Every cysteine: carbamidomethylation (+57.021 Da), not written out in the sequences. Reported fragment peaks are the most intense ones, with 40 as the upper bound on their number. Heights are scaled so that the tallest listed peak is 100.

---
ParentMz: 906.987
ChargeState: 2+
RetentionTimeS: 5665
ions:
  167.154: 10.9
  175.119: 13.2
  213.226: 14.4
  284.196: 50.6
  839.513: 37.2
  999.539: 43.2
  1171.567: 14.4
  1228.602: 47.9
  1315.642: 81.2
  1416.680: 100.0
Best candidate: IGILTSGGDCPGLNAVIR, 90%
Mods: only the fixed ones
Calculated monoisotopic mass: 1811.9564 Da
Share of listed intensity explained: 94%
Backbone bonds with an ion: 8 of 17
Assigned peaks:
| m/z | ion |
|---|---|
| 1416.68 | y14 |
| 1315.64 | y13 |
| 284.20 | b3 |
| 1228.60 | y12 |
| 999.54 | y9 |
| 839.51 | y8 |
| 1171.57 | y11 |
| 175.12 | y1 |

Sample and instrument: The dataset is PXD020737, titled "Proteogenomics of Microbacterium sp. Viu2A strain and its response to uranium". Derived from Microbacterium sp. Recorded for this sample: strain: Viu2A. The enzyme used for digestion was trypsin. The mass spectrometer used for acquisition was Q Exactive HF.